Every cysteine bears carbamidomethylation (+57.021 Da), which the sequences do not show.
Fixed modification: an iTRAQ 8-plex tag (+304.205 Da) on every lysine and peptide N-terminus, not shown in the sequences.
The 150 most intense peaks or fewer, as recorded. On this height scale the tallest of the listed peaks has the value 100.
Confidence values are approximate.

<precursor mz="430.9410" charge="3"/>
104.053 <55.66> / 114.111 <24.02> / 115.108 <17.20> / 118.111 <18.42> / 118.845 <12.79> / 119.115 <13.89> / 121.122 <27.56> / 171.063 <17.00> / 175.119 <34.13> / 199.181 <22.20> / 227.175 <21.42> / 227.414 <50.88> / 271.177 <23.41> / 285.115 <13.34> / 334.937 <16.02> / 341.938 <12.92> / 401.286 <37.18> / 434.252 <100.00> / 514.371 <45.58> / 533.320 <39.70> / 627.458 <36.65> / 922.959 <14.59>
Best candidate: EVMLILIR
Estimated confidence: 99%
Elemental formula: C52[13C]7H107N14[15N]O14S | Mass error: -2.8 ppm | Cleavages seen: 6 of 7 | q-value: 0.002
Peaks accounted for: 434.252 -> b1 | 104.053 -> imm. M | 514.371 -> y4 | 533.320 -> b2 | 401.286 -> y3 | 627.458 -> y5 | 175.119 -> y1 | 121.122 -> reporter | 114.111 -> reporter | 271.177 -> y2-NH3 | 199.181 -> internal-LI-CO | 227.175 -> internal-LI | 118.111 -> reporter | 115.108 -> reporter | 119.115 -> reporter

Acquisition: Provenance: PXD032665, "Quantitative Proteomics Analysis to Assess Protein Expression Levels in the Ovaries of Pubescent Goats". Organism of origin: Capra hircus. Sample conditions: strain: Anhui white goat; material: ovary; itraq mix: prepubertal and pubertal ovaries. Digested with trypsin. Data were collected on Q Exactive HF.